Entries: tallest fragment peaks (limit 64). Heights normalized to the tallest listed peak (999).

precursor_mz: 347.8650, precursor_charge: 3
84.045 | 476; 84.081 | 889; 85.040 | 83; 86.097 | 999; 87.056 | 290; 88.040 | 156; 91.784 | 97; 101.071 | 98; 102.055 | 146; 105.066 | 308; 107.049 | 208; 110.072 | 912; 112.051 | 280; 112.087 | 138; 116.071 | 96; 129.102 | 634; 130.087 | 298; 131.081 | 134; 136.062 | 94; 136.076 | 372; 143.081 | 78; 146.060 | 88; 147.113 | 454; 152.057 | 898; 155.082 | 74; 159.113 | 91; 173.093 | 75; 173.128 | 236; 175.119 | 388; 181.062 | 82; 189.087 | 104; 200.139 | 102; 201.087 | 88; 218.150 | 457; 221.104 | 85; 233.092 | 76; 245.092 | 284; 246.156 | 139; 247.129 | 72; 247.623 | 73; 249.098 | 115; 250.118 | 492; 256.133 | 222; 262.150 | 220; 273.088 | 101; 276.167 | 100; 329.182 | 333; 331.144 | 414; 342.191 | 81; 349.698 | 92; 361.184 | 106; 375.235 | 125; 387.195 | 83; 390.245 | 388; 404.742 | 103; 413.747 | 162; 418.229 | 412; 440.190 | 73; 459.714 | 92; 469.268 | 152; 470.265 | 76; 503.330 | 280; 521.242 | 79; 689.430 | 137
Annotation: 84.045 imm(Q-NH3), 84.081 imm(K-NH3), 86.097 imm(L/I), 101.071 imm(Q), 110.072 imm(H), 112.087 imm(R-NH3), 129.102 y1-H2O, 130.087 y1-NH3, 147.113 y1, 276.167 y7³⁺, 342.191 precursor-NH3³⁺, 361.184 b7-H2O²⁺, 390.245 y3, 404.742 y7-H2O²⁺, 413.747 y7²⁺, 440.190 b4, 469.268 y8-NH3²⁺, 503.330 y4, 521.242 b5-H2O, 689.430 y6
Leading candidate: SQHSVLSRK 0.99
Modifications: none; Chemical formula: C43H76N16O14; Cleavages seen: 6 of 8; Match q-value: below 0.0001; Taxon: Mus musculus; Neutral mass: 1040.573 Da

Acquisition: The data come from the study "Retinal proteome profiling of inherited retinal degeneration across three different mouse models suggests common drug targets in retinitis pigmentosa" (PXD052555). The sample was taken from Mus musculus. The sample: material: retina; genotype: wild type; health: healthy; time: postnatal day 38; setting: dark rearing to postnatal day 28, then cyclic light rearing for 9 days; sex: female. Proteolysis: trypsin. How were the spectra acquired? On Q Exactive, using HCD.